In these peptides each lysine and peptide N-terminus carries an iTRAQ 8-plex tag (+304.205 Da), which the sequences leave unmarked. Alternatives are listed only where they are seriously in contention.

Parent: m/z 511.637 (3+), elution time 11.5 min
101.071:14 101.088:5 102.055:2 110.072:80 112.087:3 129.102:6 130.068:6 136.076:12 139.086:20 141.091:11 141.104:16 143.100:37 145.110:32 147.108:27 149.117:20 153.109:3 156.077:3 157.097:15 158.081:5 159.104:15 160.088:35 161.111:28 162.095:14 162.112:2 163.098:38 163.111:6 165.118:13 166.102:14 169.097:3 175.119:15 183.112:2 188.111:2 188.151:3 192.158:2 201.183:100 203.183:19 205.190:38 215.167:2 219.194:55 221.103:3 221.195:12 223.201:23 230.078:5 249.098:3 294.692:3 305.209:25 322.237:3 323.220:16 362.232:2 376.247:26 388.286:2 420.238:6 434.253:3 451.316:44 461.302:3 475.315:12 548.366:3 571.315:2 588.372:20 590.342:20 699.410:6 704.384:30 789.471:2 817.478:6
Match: AVDNLQHK
ID confidence: secure
Mods: only the fixed ones
Elemental formula: C53[13C]14H113N19[15N]2O19
Share of listed intensity explained: 28%
Cleavages seen: 6 of 7
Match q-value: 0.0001
From protein: Tetraspanin (TSPAN7, A0A3Q1EPI5)
Location: 135-142
Species: Acanthochromis polyacanthus
Labelled peaks: 101.071: imm. Q, 110.072: imm. H, 294.692: y2++, 305.209: cleaved tag, 376.247: b1, 451.316: y1, 475.315: b2, 588.372: y2, 590.342: b3, 699.410: y3-NH3, 704.384: b4

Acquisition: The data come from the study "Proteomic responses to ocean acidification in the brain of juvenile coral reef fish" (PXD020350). The sample originates from Acanthochromis polyacanthus. Recorded for this sample: material: whole brain; time: juvenile, 5 weeks old; extract: protein, tryptic peptides, SCX fractionated; mixed channels: control and elevated CO2 (short-term, long-term, inter-generational) for sensitive and tolerant parental phenotypes. Digested with trypsin. These spectra were measured on Q Exactive HF.